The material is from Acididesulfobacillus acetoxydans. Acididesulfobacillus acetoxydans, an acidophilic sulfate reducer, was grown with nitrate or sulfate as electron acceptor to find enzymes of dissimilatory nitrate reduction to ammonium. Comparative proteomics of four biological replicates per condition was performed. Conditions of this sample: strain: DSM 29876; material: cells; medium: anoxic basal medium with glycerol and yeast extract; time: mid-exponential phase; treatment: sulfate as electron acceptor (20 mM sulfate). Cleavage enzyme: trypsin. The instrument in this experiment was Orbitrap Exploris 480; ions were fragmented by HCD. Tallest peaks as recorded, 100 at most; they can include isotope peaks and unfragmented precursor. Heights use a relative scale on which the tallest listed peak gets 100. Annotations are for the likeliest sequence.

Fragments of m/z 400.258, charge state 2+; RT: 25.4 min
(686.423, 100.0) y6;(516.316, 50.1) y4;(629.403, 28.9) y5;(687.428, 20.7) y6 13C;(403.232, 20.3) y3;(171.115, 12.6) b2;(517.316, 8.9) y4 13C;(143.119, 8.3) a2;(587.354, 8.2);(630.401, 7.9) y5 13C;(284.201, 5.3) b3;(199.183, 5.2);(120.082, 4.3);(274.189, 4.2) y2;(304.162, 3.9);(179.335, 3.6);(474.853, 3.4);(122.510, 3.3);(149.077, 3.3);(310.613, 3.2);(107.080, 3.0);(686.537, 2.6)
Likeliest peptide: LGLLERV
Confidence: almost certain
PTMs: none
Elemental formula: C36H66N10O10
Precursor neutral mass: 798.501 Da
Residues the ladder does not order: R6-V7